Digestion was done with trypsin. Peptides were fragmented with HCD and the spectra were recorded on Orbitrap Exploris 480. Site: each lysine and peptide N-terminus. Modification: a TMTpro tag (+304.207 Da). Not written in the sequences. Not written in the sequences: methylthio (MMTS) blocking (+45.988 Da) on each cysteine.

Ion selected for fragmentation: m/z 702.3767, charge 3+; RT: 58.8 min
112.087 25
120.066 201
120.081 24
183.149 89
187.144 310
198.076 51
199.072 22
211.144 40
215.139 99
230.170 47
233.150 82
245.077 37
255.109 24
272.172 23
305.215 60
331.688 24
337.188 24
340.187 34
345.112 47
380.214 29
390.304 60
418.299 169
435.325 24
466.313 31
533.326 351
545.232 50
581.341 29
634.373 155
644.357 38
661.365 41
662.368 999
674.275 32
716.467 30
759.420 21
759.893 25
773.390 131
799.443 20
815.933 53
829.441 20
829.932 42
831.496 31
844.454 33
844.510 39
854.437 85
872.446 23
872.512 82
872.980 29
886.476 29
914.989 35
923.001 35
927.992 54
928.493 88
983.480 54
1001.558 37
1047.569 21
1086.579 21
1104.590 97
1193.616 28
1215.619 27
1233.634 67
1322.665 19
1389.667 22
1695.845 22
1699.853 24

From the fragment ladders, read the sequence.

The precursor appears at m/z 702.3767 with charge 3+; its neutral mass is 2104.108 Da.

From the C-terminus, the y series, with water plus one proton (19.018) as its origin:
y1 120.066: +101.048 = T
y2 233.150: +113.084 = L/I
y(n) 716.467: +483.317 = a gap that this step does not resolve
y(n) 831.496: +115.029 = D
y(n) 1047.569: +216.073 = maybe D + T, or E + S; order not shown
y(n) 1104.590: +57.021 = G
y(n) 1233.634: +129.044 = E
Last y ion to MH+: 871.48 = a gap that this step does not resolve

b ladder, starting at 1.007 for a proton, read from the N-terminus:
b1 418.299: +417.292 = L/I with the terminal +304.21
b2 533.326: +115.027 = D
b3 662.368: +129.042 = E
b4 759.420: +97.052 = P
b5 872.512: +113.092 = L/I
b(n) 1389.667: +517.155 = a gap that this step does not resolve

From these steps alone: LDEPLEG[216.073]D[483.317]LT. I and L are not distinguished.

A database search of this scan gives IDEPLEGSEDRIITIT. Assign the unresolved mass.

SE accounts for the 216.073 gap (calc. 216.075).
RIIT accounts for the 483.317 gap (calc. 483.317).
Whole peptide: calculated 2104.122 Da, measured 2104.108.

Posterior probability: 99%
Peak annotations: 112.09 [imm R-NH3]; 120.07 [y(1)]; 183.15 [int. PL-CO]; 211.14 [int. PL]; 215.14 [y(2)-H2O]; 233.15 [y(2)]; 245.08 [int. DE]; 305.22 [tag ion]; 340.19 [int. EPL]; 390.30 [a(1)]; 418.30 [b(1)]; 533.33 [b(2)]; 634.37 [a(3)]; 644.36 [b(3)-H2O]; 662.37 [b(3)]; 716.47 [y(6)]; 759.42 [b(4)]; 773.39 [b(11)^2]; 829.93 [b(12)^2]; 831.50 [y(7)]; 844.51 [a(5)]; 872.51 [b(5)]; 886.48 [b(13)^2]; 927.99 [b(14)-H2O^2]; 928.49 [b(14)-NH3^2]; 1047.57 [y(9)]; 1086.58 [y(10)-H2O]; 1104.59 [y(10)]; 1215.62 [y(11)-H2O]; 1233.63 [y(11)]; 1389.67 [b(10)]